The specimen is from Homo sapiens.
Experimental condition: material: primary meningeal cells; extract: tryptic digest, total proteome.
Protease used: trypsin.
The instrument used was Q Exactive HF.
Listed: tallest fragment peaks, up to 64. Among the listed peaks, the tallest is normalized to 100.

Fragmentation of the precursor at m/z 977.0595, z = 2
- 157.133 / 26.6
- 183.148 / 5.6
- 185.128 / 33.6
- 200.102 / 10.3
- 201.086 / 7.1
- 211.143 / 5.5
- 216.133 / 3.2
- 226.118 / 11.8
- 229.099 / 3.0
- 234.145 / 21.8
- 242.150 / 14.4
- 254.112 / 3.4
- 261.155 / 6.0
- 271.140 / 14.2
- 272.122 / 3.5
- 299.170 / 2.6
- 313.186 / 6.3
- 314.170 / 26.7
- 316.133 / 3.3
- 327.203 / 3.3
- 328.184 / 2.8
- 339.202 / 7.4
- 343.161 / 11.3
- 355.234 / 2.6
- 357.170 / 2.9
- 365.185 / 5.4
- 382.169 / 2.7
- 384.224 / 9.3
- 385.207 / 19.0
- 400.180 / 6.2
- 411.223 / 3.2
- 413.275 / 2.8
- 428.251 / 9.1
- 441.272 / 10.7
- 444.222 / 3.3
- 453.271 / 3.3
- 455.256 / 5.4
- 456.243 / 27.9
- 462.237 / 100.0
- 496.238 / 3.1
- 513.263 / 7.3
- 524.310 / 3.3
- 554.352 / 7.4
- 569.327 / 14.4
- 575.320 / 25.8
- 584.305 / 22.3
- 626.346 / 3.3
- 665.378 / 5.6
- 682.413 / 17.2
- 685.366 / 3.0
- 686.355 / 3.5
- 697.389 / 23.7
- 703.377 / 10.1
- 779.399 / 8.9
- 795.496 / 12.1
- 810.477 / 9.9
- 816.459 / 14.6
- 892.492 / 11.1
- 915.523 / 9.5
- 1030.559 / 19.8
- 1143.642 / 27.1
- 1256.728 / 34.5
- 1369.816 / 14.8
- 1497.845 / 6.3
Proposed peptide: ALEAAQIIIDVLQLPMSK
ID confidence: near certain, 99%
Theoretical neutral mass: 1952.1016 Da; Mass error: +1.4 ppm; Intensity explained: 81%; Taxon: Homo sapiens; Neutral mass: 1952.104 Da; Order taken from the database: A1-L2, S17-K18
Peak labels: y2 234.15 | y3 365.19 | y4 462.24 | y5 575.32 | y6 703.38 | y7 816.46 | y8 915.52 | y9 1030.56 | y10 1143.64 | y11 1256.73 | y12 1369.82 | y13 1497.85 | b2 185.13 | b3 314.17 | b4 385.21 | b5 456.24 | b6 584.31 | b7 697.39 | b8 810.48 | y2-H2O 216.13 | y4-H2O 444.22 | y6-H2O 685.37 | y6-NH3 686.36 | a2 157.13 | a5 428.25 | int(LP-CO) 183.15 | int(AQ) 200.10 | int(EA) 201.09 | int(LP) 211.14 | int(PM) 229.10 | int(QI) 242.15 | int(EAA-H2O) 254.11 | int(AAQ) 271.14 | int(EAA) 272.12 | int(AQI) 313.19 | int(PMS) 316.13 | int(IDV) 328.18 | int(QLP) 339.20 | int(QII) 355.23 | int(AAQI) 384.22 | int(EAAQ) 400.18 | int(IIDV) 441.27